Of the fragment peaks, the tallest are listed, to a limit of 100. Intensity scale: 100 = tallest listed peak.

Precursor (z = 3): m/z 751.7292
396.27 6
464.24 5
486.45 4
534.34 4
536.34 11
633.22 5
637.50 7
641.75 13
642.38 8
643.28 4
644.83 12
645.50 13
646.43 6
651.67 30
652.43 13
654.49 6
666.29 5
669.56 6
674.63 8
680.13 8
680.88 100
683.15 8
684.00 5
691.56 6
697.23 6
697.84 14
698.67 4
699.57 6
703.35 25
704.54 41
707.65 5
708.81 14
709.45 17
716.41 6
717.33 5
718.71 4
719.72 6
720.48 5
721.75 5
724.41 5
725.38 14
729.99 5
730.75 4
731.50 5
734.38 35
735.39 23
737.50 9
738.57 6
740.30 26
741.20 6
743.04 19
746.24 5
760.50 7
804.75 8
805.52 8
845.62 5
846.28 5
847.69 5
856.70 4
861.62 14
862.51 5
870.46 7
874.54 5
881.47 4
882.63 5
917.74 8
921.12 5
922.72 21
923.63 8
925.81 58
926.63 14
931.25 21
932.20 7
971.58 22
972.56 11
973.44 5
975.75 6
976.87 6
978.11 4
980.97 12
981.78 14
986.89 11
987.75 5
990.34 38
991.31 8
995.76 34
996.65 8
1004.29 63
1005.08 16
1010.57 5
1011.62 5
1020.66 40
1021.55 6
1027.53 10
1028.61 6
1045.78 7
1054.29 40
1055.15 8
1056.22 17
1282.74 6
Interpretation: FVGSVRNPNPSAPRELKEQQ (almost certain)
Modifications: none
Calculated mass: 2252.1662 Da
Error: -0.2 ppm
Bonds covered: 11 of 19
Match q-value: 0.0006
From protein: Alpha-2-antiplasmin (SERPINF2, P08697)
Location: 429-448
Measured neutral mass: 2252.166 Da
Residues the ladder does not order: F1-V2, G3-V5, R6-N7, P8-N9, P10-A12, P13-R14
Peaks accounted for: {"641.75": "y11^2+", "645.50": "y5", "740.30": "b14^2+", "760.50": "b7", "804.75": "y14^2+ or b15^2+", "861.62": "b16^2+", "882.63": "y15^2+", "925.81": "b17^2+", "971.58": "b9", "972.56": "b9 M+1", "990.34": "b18^2+", "1004.29": "y18^2+", "1027.53": "y8", "1028.61": "y8 M+1", "1054.29": "b19^2+", "1282.74": "y11"}

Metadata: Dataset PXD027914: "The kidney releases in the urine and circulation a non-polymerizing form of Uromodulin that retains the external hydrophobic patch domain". The material is from Homo sapiens. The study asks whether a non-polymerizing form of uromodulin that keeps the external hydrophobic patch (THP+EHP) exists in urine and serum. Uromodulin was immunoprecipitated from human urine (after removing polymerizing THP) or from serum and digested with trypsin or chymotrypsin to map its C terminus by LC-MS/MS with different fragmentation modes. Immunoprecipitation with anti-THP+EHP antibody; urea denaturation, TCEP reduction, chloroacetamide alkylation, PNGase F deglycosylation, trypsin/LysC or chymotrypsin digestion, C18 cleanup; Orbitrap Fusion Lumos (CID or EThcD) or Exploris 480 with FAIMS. The sample: method: Orbitrap Fusion Lumos, chymotrypsin digest, CID. Cleaved with chymotrypsin. Fragmentation type: CID. Low-resolution MS/MS; allow 0.5 m/z on fragment masses.